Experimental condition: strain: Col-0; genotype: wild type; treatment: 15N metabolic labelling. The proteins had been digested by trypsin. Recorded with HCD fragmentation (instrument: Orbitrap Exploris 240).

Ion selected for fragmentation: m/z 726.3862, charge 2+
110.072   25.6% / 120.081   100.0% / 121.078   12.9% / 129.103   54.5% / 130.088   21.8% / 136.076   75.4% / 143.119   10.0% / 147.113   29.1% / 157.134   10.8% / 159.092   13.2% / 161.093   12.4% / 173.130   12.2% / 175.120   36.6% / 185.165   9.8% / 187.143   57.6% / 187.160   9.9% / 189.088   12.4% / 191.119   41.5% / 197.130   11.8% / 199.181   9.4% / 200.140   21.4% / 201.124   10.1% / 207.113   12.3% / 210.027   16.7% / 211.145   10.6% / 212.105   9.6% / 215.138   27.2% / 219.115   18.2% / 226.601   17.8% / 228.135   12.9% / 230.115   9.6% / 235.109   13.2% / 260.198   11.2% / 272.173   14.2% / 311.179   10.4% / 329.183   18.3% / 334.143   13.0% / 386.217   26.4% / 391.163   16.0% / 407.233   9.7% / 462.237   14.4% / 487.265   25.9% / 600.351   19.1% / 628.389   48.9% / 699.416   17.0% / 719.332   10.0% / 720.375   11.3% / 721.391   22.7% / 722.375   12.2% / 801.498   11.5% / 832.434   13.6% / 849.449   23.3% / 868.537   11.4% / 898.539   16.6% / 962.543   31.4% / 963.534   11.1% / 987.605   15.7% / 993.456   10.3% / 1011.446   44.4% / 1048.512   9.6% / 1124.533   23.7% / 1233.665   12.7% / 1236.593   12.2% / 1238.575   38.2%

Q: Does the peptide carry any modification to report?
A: Yes. Modification entry: oxidation on M11.

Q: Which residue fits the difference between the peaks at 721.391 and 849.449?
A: It works out to 128.058, which fits glutamine (Q) (residue mass 128.059).

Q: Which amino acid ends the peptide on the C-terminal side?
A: Lysine [K].

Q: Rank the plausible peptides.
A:
#1 AFDGVLQSNIM(ox)LK 0.99

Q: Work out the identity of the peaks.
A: 120.081 [imm(F)], 129.103 [y1-18], 191.119 [a2], 962.543 [y8], 147.113 [y1], 849.449 [y7], 721.391 [y6], 130.088 [y1-17], 329.183 [LQS internal], 219.115 [b2], 898.539 [y8-64], 391.163 [b4], 832.434 [y7-17], 334.143 [b3], 1233.665 [y11], 260.198 [y2], 407.233 [y3]

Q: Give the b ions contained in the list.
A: b2, b3 and b4.

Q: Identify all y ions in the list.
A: y1, y2, y3, y6, y7, y8 and y11.